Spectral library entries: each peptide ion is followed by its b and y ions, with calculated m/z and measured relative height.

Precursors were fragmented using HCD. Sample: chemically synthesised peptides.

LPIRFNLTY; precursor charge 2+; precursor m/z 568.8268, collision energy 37
(1023.56, 380) "y8+"
(955.57, 100) "b8+"
(926.51, 220) "y7+"
(854.52, 340) "b7+"
(813.43, 80) "y6+"
(741.44, 1000) "b6+"
(627.40, 40) "b5+"
(480.33, 90) "b4+"
(371.22, 160) "b6++"
(283.13, 260) "y2+"
(211.14, 80) "b2+"
(182.08, 460) "y1+"

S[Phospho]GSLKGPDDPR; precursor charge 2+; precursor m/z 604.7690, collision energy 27
(937.37, 430) "b9+"
(822.34, 20) "b8+"
(784.39, 10) "y7+"
(656.30, 60) "y6+"
(599.28, 10) "y5+"
(553.24, 10) "b5+"
(521.27, 10) "y10++"
(387.20, 10) "y3+"
(312.06, 20) "b3+"
(272.17, 1000) "y2+"
(175.12, 20) "y1+"

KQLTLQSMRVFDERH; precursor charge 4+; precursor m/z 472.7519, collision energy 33
(802.38, 30) "y6+"
(759.88, 110) "y12++"
(724.39, 40) "b12++"
(712.44, 10) "b6+"
(709.35, 130) "y11++"
(703.32, 60) "y5+"
(652.81, 680) "y10++"
(588.78, 1000) "y9++"
(584.38, 180) "b5+"
(556.25, 100) "y4+"
(545.27, 130) "y8++"
(543.81, 20) "b9++"
(479.75, 40) "y7++"
(471.29, 400) "b4+"
(441.22, 620) "y3+"
(392.86, 30) "y9+++"
(370.24, 150) "b3+"
(352.16, 20) "y5++"
(312.18, 110) "y2+"
(278.63, 10) "y4++"
(257.16, 80) "b2+"
(236.15, 10) "b4++"
(221.11, 260) "y3++"
(156.59, 20) "y2++"
(156.08, 630) "y1+"

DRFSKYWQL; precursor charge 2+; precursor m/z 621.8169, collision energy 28
(983.47, 1000) "b7+"
(971.50, 87) "y7+"
(797.39, 739) "b6+"
(634.33, 565) "b5+"
(564.30, 696) "y8++"
(556.27, 652) "b8++"
(506.24, 174) "b4+"
(492.24, 304) "b7++"
(446.24, 174) "y3+"
(419.20, 43) "b3+"
(272.14, 87) "b2+"
(260.16, 478) "y2+"
(132.10, 87) "y1+"

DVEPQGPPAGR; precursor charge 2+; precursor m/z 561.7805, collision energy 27
(908.46, 50) "y9+"
(779.42, 410) "y8+"
(682.36, 30) "y7+"
(626.28, 20) "b6+"
(554.30, 220) "y6+"
(497.28, 120) "y5+"
(454.73, 40) "y9++"
(400.23, 20) "y4+"
(390.21, 1000) "y8++"
(344.15, 70) "b3+"
(341.69, 30) "y7++"
(249.15, 10) "y5++"
(232.14, 20) "y2+"
(215.10, 170) "b2+"

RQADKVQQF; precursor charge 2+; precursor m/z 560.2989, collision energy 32
(826.45, 1000) "b7+"
(698.39, 740) "b6+"
(599.33, 500) "b5+"
(477.76, 240) "b8++"
(471.23, 880) "b4+"
(413.73, 240) "b7++"
(356.20, 100) "b3+"
(349.70, 80) "b6++"
(294.14, 260) "y2+"
(166.09, 180) "y1+"

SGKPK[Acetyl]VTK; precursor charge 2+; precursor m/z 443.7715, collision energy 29
(799.50, 20) "y7+"
(742.48, 40) "y6+"
(740.43, 50) "b7+"
(639.38, 80) "b6+"
(614.39, 1000) "y5+"
(540.31, 40) "b5+"
(517.33, 70) "y4+"
(400.26, 70) "y7++"
(371.74, 130) "y6++"
(370.72, 20) "b7++"
(370.21, 10) "b4+"
(347.23, 60) "y3+"
(307.70, 60) "y5++"
(273.16, 50) "b3+"
(270.66, 20) "b5++"
(248.16, 90) "y2+"
(147.11, 160) "y1+"
(145.06, 30) "b2+"

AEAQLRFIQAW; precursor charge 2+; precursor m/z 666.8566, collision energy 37
(1132.63, 220) "y9+"
(1128.62, 150) "b10+"
(1061.59, 110) "y8+"
(1057.58, 430) "b9+"
(933.53, 180) "y7+"
(929.52, 340) "b8+"
(820.45, 160) "y6+"
(816.44, 340) "b7+"
(669.37, 330) "b6+"
(529.29, 10) "b9++"
(513.27, 30) "b5+"
(408.72, 30) "b7++"
(404.19, 20) "y3+"
(400.18, 70) "b4+"
(335.19, 40) "b6++"
(276.13, 440) "y2+"
(272.12, 100) "b3+"
(205.10, 1000) "y1+"
(201.09, 630) "b2+"

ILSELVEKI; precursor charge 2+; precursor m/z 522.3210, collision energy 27
(930.55, 240) "y8+"
(912.54, 30) "b8+"
(817.47, 1000) "y7+"
(784.45, 20) "b7+"
(730.43, 70) "y6+"
(655.40, 10) "b6+"
(601.39, 90) "y5+"
(556.33, 20) "b5+"
(488.31, 80) "y4+"
(465.78, 20) "y8++"
(456.77, 30) "b8++"
(443.25, 40) "b4+"
(389.24, 90) "y3+"
(314.21, 30) "b3+"
(260.20, 90) "y2+"
(227.18, 330) "b2+"
(132.10, 30) "y1+"

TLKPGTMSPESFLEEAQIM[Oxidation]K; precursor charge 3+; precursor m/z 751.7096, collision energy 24
(1518.75, 10) "b14+"
(1437.69, 30) "y12+"
(1389.71, 50) "b13+"
(1340.64, 30) "y11+"
(1276.62, 160) "b12+"
(1211.60, 120) "y10+"
(1129.56, 100) "b11+"
(1124.57, 100) "y9+"
(1054.01, 20) "b19++"
(1042.52, 120) "b10+"
(1019.99, 140) "y18++"
(980.49, 40) "b18++"
(977.50, 440) "y8+"
(955.95, 230) "y17++"
(923.95, 100) "b17++"
(864.41, 1000) "y7+"
(859.92, 50) "b16++"
(828.39, 60) "y14++"
(824.40, 60) "b15++"
(816.43, 310) "b8+"
(762.87, 60) "y13++"
(759.88, 80) "b14++"
(735.37, 570) "y6+"
(729.40, 100) "b7+"
(719.35, 410) "y12++"
(695.36, 80) "b13++"
(638.82, 120) "b12++"
(606.33, 380) "y5+"
(598.36, 30) "b6+"
(565.28, 80) "b11++"
(562.79, 80) "y9++"
(535.29, 290) "y4+"
(521.77, 60) "b10++"
(489.25, 190) "y8++"
(457.24, 20) "b9++"
(432.71, 40) "y7++"
(408.72, 40) "b8++"
(407.23, 280) "y3+"
(343.23, 140) "b3+"
(294.15, 320) "y2+"
(215.14, 170) "b2+"
(147.11, 210) "y1+"

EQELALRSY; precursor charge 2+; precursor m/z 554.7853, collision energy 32
(851.46, 610) "y7+"
(840.46, 20) "b7+"
(722.42, 500) "y6+"
(609.34, 1000) "y5+"
(538.30, 520) "y4+"
(425.21, 260) "y3+"
(387.15, 50) "b3+"
(269.11, 50) "y2+"
(258.11, 120) "b2+"
(182.08, 60) "y1+"

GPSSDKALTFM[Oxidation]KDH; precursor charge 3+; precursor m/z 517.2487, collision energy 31
(1004.50, 20) "b10+"
(978.47, 60) "y8+"
(907.43, 70) "y7+"
(857.44, 70) "b9+"
(794.35, 200) "y6+"
(756.39, 100) "b8+"
(746.86, 20) "y13++"
(698.33, 1000) "y12++"
(697.83, 60) "b13++"
(693.30, 230) "y5+"
(654.82, 270) "y11++"
(643.30, 150) "b7+"
(611.30, 90) "y10++"
(572.27, 40) "b6+"
(553.79, 100) "y9++"
(546.23, 210) "y4+"
(489.74, 30) "y8++"
(454.22, 60) "y7++"
(444.17, 40) "b5+"
(429.22, 30) "b9++"
(399.20, 120) "y3+"
(397.68, 130) "y6++"
(378.70, 20) "b8++"
(347.15, 120) "y5++"
(329.15, 10) "b4+"
(322.16, 20) "b7++"
(273.62, 30) "y4++"
(271.10, 110) "y2+"
(242.11, 110) "b3+"
(156.08, 310) "y1+"
(155.08, 360) "b2+"